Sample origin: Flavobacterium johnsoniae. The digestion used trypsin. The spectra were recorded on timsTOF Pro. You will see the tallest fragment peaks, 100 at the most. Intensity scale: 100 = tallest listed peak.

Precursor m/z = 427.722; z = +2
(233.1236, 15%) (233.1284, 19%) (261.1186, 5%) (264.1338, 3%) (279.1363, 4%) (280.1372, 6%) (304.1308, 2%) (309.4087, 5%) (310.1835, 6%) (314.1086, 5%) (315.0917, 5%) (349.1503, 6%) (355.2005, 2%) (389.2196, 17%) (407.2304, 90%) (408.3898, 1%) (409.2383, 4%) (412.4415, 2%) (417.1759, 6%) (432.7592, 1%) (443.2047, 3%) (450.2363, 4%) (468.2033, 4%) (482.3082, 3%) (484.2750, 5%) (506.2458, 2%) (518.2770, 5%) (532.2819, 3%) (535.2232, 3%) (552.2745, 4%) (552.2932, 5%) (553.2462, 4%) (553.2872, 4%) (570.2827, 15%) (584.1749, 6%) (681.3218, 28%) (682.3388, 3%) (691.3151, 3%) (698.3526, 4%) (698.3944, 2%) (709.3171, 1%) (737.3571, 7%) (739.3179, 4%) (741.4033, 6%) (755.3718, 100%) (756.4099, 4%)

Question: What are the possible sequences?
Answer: {"VGQYPYK": "99%"}

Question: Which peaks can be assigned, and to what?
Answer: 407.2304 y3 +PYK, 570.2827 y4 +Y, 698.3526 y5 +Q, 755.3718 y6 +G, 389.2196 y3-H2O, 681.3218 y5-NH3, 691.3151 b6-NH3, 349.1503 internal GQY

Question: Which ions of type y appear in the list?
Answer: y3, y4, y5 and y6.

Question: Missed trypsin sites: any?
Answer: No missed cleavages.

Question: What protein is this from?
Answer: Peptidase family M1 (SAMN05444388_101750, A0A1M5H924), residues 339 to 345.